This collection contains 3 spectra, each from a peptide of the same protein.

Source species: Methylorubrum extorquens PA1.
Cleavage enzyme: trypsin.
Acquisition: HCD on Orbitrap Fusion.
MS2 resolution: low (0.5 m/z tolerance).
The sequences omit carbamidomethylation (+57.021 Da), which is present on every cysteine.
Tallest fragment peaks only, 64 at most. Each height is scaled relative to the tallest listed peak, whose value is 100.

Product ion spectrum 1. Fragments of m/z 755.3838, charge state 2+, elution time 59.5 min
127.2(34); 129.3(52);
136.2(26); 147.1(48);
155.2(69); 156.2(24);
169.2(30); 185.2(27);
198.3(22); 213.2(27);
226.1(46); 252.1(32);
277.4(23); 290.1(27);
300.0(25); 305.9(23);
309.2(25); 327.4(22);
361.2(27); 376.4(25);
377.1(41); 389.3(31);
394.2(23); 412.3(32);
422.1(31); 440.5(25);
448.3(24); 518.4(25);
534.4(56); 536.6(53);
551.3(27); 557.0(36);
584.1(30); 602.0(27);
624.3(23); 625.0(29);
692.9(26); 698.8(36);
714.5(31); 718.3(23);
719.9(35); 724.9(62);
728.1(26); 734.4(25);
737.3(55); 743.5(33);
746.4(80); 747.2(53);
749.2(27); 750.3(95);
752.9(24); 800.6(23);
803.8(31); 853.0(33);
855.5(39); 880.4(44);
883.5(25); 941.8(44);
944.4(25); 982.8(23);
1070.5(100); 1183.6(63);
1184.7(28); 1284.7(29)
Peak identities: 147.1 y1, 389.3 y3, 536.6 y4, 1070.5 y8, 1183.6 y9, 1284.7 y10, 155.2 b2, 226.1 b3, 327.4 b4, 440.5 b5, 129.3 y1-18, 518.4 y4-18, 309.2 b4-18, 551.3 b6-18, 127.2 a2, 198.3 a3, 746.4 parent-18(2+), 136.2 imm Y, 1184.7 y9 M+1
Interpretation: GPATLENYQFIEK, probability 0.99

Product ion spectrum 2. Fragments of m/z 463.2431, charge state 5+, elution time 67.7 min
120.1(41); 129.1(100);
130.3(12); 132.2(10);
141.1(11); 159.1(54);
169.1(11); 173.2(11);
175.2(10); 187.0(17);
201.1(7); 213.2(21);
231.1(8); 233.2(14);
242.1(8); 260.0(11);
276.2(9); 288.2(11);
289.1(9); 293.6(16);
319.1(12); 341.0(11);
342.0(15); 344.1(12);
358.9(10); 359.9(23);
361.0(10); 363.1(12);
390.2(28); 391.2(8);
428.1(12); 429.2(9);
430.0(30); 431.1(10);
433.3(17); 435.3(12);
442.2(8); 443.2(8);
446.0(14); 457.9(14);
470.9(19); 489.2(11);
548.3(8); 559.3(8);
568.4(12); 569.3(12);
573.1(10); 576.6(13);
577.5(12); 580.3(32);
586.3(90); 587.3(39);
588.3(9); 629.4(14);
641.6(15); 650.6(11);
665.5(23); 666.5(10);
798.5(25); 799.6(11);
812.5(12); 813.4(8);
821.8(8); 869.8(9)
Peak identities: 175.2 y1, 390.2 y3, 489.2 y4, 586.3 y5, 798.5 y7, 573.1 y10(2+), 869.8 y15(2+), 580.3 y15(3+), 187.0 b2, 288.2 b5(2+), 169.1 b2-18, 159.1 a2, 428.1 b4 or y11(3+), 120.1 imm F, 391.2 y3 M+1, 587.3 y5 M+1, 799.6 y7 M+1
Interpretation: DAIKFPDMIHAFKPDPVTNR, probability 0.99

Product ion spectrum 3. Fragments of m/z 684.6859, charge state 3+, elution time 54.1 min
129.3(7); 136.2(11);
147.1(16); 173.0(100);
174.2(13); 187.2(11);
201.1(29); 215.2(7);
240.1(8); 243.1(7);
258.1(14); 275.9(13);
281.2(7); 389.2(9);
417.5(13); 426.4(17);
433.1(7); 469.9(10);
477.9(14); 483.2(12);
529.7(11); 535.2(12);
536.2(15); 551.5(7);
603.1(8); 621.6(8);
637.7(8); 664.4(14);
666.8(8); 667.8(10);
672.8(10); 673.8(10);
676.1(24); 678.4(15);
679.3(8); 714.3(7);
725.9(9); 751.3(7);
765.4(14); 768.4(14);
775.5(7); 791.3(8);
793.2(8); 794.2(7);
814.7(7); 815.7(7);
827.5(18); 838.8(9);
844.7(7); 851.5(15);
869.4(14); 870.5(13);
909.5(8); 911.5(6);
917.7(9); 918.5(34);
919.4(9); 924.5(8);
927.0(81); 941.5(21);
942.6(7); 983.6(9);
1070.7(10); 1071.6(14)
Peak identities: 147.1 y1, 275.9 y2, 389.2 y3, 536.2 y4, 664.4 y5, 827.5 y6, 941.5 y7, 1070.7 y8, 678.4 y11(2+), 927.0 y16(2+), 201.1 b2, 258.1 b3, 768.4 b8, 869.4 b9, 924.5 y7-17, 240.1 b3-18, 751.3 b8-17, 426.4 b9-18(2+), 173.0 a2, 136.2 imm Y, 942.6 y7 M+1
Interpretation: TVGERGPATLENYQFIEK, probability 0.99

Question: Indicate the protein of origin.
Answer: Catalase (katA, A0A1S1NVM4).

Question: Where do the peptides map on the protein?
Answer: TVGERGPATLENYQFIEK (24-41), GPATLENYQFIEK (29-41), DAIKFPDMIHAFKPDPVTNR (143-162).

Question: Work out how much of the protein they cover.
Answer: They cover 38 of 530 residues (7%).